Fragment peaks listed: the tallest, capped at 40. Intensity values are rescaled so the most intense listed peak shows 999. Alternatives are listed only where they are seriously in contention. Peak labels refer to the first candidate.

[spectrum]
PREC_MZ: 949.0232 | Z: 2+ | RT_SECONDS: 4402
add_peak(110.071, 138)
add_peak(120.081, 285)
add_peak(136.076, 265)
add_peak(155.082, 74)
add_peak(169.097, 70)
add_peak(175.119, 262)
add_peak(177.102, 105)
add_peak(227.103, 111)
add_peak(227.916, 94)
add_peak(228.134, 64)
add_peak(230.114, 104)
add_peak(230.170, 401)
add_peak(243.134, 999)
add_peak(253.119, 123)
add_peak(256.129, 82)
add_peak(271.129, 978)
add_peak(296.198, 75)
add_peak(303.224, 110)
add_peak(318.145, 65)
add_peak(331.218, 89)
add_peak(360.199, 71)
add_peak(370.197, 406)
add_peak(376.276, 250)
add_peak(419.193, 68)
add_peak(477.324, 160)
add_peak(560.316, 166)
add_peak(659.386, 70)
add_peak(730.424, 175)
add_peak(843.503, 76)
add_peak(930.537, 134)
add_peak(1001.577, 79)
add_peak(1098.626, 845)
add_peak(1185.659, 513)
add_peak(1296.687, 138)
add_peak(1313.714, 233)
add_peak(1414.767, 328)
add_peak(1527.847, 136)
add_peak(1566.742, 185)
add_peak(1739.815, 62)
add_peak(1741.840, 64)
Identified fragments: int. PA = 169.097; y1 = 175.119; int. TQ = 230.114; a2 = 243.134; b2-H2O = 253.119; int. SPA = 256.129; b2 = 271.129; y3 = 360.199; b3 = 370.197; y5 = 560.316; y6 = 659.386; y7 = 730.424; y8 = 843.503; y9 = 930.537; y10 = 1001.577; y11 = 1098.626; y12 = 1185.659; y13-NH3 = 1296.687; y13 = 1313.714; y14 = 1414.767; y15 = 1527.847
Leading candidate: [Acetyl]-DIVLTQSPASLAVSLGQR [firm]
Modifications: acetylation on the N-terminus; Molecular formula: C82H141N23O28; Matched intensity: 69%; Order not fixed by the main ion series: D1-I2, S14-L15, G16-Q17

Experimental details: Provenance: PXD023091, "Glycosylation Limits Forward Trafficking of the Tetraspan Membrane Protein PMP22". Sample from Homo sapiens. Recorded for this sample: strain: HEK293; material: cell lysate; treatment: anti-myc co-immunoprecipitation (PMP22 bait); extract: anti-myc immunoprecipitate; method: TMT 6-plex, MudPIT LC-MS/MS. Digestion protease: trypsin. Acquired with HCD fragmentation.